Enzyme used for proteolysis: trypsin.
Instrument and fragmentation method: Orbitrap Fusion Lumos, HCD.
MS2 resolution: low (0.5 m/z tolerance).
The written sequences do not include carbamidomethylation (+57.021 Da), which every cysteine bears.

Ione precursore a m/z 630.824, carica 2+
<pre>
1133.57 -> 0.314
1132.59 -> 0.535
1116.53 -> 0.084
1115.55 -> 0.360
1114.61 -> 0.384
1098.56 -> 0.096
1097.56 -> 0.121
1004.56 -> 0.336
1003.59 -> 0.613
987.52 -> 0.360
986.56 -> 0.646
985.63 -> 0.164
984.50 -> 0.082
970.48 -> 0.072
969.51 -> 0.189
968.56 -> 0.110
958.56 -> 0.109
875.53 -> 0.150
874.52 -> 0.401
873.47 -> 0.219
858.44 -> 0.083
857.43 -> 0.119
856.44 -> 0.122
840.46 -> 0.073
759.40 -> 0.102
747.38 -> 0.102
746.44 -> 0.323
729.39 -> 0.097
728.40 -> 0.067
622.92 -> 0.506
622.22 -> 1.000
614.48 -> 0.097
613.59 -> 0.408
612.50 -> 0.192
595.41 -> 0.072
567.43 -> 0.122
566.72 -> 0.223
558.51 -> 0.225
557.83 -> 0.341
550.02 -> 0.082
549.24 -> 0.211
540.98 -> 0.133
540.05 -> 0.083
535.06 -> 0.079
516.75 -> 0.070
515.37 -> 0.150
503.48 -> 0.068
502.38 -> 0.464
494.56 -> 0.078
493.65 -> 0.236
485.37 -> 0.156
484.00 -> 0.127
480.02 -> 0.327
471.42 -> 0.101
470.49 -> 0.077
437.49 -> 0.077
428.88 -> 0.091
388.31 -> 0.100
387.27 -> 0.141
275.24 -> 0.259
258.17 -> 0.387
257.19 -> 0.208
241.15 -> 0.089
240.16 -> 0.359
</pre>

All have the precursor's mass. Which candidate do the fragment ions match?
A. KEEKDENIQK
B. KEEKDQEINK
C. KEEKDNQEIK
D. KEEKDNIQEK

The peptide is KEEKDENIQK (A).

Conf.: 99%
Explained peaks: 240.16 b2-18, 257.19 y2-18, 258.17 b2, 275.24 y2, 387.27 b3, 388.31 y3, 437.49 b7^2, 485.37 y4-17, 502.38 y4, 503.48 y4 iso1, 515.37 b4, 557.83 b9^2 or y9-18^2, 622.22 prec-18^2, 728.40 y6-18, 729.39 y6-17, 746.44 y6, 747.38 y6 iso1, 759.40 b6, 856.44 b7-17, 873.47 b7, 874.52 y7, 875.53 y7 iso1, 958.56 a8, 968.56 b8-18, 969.51 b8-17, 970.48 b8-17 iso1, 986.56 b8, 987.52 b8 iso1, 1003.59 y8, 1004.56 y8 iso1, 1097.56 b9-17, 1098.56 b9-17 iso1, 1114.61 b9, 1132.59 y9, 1133.57 y9 iso1